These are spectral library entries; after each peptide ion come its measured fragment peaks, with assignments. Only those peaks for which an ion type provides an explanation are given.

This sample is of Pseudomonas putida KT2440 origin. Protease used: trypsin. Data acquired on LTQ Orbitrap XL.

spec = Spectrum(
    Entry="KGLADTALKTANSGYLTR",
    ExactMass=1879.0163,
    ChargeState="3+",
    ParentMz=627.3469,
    mz_values=[136.076, 175.119, 609.335, 621.677, 657.356, 696.365, 770.441, 810.412, 876.470, 881.451, 982.491],
    intensity_values=[37, 28, 35, 39, 9, 54, 56, 69, 36, 68, 100],
    ann=["immonium Y", "y1+", "y5+", "precursor-NH3+++", "b7+", "y6+", "b8+", "y7+", "y17++", "y8+", "y9+"]
)
Estimated confidence: 99%

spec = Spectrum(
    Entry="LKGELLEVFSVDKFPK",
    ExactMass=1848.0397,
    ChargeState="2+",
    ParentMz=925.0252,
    mz_values=[129.102, 147.113, 159.113, 187.107, 226.155, 242.185, 243.133, 244.165, 391.236, 519.332, 541.338, 804.441, 882.532, 967.528, 1066.584, 1195.631, 1308.718, 1605.872, 1607.875],
    intensity_values=[70, 19, 35, 35, 5, 5, 14, 100, 13, 14, 12, 5, 5, 23, 20, 33, 30, 24, 24],
    ann=["y1-H2O+", "y1+", "int(SV-CO)", "int(SV)", "y2-H2O+", "b2+", "int(EL)", "y2+", "y3+", "y4+", "b5+", "y14++", "b8+", "y8+", "y9+", "y10+", "y11+", "b14+", "y14+"]
)
Estimated confidence: 99%